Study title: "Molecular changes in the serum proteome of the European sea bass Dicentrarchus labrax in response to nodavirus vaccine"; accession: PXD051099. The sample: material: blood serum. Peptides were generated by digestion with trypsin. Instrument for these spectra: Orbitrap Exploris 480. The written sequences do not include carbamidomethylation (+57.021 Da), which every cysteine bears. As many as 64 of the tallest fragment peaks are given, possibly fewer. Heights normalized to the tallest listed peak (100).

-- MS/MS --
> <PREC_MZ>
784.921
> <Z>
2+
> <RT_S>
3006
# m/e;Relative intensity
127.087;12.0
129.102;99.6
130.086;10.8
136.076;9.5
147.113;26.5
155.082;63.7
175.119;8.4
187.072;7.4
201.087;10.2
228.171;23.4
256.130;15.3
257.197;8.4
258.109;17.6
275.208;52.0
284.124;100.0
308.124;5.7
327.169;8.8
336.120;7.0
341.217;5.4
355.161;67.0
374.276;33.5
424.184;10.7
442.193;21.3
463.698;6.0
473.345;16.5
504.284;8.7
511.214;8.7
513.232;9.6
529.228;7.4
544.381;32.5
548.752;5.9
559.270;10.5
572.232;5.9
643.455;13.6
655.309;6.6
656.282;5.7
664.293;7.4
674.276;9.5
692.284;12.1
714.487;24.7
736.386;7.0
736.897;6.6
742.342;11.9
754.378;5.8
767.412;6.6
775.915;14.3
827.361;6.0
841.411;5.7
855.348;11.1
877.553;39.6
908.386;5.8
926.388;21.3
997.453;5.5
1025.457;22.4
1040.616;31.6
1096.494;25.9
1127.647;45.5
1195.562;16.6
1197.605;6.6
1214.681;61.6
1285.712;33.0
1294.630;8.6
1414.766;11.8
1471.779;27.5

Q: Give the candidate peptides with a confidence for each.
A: PGEASSYYAVAVVKK
ID confidence: 0.99

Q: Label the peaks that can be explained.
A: a2 127.09; y1-H2O 129.10; y1-NH3 130.09; Imm-Y 136.08; y1 147.11; b2 155.08; int. GE 187.07; int. EA 201.09; int. VK 228.17; a3 256.13; y2-H2O 257.20; int. GEA 258.11; y2 275.21; b3 284.12; int. AVAV 341.22; b4 355.16; y3 374.28; b5-H2O 424.18; b5 442.19; y4 473.35; b6-H2O 511.21; b6 529.23; y5 544.38; y6 643.46; a7 664.29; b7-H2O 674.28; b7 692.28; y7 714.49; y14(2+) 736.39; p-H2O(2+) 775.92; a8 827.36; b8 855.35; y8 877.55; b9-H2O 908.39; b9 926.39; b10 1025.46; y9 1040.62; b11 1096.49; y10 1127.65; b12 1195.56; y11 1214.68; y12 1285.71; b13 1294.63; y13 1414.77; y14 1471.78

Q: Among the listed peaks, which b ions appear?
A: b2, b3, b4, b5, b6, b7, b8, b9, b10, b11, b12 and b13.